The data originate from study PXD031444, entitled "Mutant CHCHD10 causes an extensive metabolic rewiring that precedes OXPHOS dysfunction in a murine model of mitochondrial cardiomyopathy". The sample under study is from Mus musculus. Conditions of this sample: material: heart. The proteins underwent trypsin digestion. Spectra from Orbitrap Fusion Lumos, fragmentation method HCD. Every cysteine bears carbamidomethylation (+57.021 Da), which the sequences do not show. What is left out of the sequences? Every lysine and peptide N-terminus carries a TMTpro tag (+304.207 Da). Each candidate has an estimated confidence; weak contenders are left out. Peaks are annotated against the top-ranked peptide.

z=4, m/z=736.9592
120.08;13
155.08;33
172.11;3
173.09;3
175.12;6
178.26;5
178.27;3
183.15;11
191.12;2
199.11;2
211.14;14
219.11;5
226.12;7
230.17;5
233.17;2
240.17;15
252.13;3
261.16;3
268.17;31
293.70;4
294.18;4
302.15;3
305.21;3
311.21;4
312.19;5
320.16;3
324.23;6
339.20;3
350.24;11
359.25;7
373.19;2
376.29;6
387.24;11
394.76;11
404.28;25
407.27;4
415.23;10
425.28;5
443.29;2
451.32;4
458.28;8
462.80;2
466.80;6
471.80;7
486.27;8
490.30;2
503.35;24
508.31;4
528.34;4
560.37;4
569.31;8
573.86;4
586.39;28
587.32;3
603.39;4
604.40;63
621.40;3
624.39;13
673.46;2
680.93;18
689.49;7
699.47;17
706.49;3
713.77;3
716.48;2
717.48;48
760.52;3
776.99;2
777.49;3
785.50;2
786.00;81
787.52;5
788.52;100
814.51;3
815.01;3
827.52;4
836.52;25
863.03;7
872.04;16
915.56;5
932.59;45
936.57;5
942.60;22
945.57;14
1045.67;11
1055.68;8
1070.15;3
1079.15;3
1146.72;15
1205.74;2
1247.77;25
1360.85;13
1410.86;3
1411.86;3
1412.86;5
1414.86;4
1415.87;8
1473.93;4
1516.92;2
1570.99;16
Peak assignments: {"175.12": "y1", "706.49": "y3", "932.59": "y5", "466.80": "y5^2", "1045.67": "y6", "1146.72": "y7", "573.86": "y7^2", "1247.77": "y8", "624.39": "y8^2", "1360.85": "y9", "680.93": "y9^2", "1473.93": "y10", "1570.99": "y11", "786.00": "y11^2", "836.52": "y12^2", "872.04": "y13^2", "945.57": "y14^2", "1079.15": "y17^2", "404.28": "b1", "503.35": "b2", "604.40": "b3", "717.48": "b4", "788.52": "b5", "942.60": "b7", "1055.68": "b8", "915.56": "y5-NH3", "776.99": "y11-H2O^2", "777.49": "y11-NH3^2", "827.52": "y12-H2O^2", "863.03": "y13-H2O^2", "936.57": "y14-H2O^2", "1070.15": "y17-H2O^2", "586.39": "b3-H2O", "699.47": "b4-H2O", "376.29": "a1", "689.49": "a4", "760.52": "a5", "155.08": "internal PG", "173.09": "internal AT", "183.15": "internal PL-CO", "191.12": "internal FA-CO", "199.11": "internal TP", "211.14": "internal PL", "219.11": "internal FA", "226.12": "internal APG", "233.17": "internal LF-CO", "261.16": "internal LF", "268.17": "internal PGL", "294.18": "internal TPL-H2O", "302.15": "internal FAT-H2O", "312.19": "internal TPL", "320.16": "internal FAT", "324.23": "internal PLL", "339.20": "internal IAPG", "415.23": "internal PGLF", "425.28": "internal TPLL", "486.27": "internal PGLFA", "587.32": "internal PGLFAT", "120.08": "imm. F", "305.21": "whole tag"}
Possible peptides:
1. VVTIAPGLFATPLLTTLPEKVR, firm, 99%
Modifications: only the fixed ones | Chemical formula: C126[13C]14H236N28[15N]4O35 | Error: +1.9 ppm | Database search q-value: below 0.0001 | Protein match: 3-hydroxyacyl-CoA dehydrogenase type-2 (Hsd17b10, O08756) | Taxon: Mus musculus | Measured neutral mass: 2943.808 Da